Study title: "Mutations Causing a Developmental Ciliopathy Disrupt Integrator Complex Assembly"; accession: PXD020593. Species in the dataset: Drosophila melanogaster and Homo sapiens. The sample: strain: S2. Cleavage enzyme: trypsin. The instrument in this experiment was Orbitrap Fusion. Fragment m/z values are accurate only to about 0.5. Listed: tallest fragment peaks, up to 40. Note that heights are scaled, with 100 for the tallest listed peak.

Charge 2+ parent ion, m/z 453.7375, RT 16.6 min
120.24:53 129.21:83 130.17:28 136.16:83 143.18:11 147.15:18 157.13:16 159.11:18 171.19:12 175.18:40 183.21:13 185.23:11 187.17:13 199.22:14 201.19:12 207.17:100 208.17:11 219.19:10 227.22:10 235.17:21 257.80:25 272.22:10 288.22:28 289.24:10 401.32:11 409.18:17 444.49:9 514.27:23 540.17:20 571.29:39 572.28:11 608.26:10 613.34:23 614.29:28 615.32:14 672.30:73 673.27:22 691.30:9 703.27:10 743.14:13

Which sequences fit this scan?
SFTGPLER
Match confidence: 99%

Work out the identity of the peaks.
120.24 F immonium; 157.13 y1-H2O; 175.18 y1; 207.17 a2; 235.17 b2; 257.80 y4²⁺; 514.27 y4; 571.29 y5; 572.28 y5 13C; 672.30 y6; 673.27 y6 13C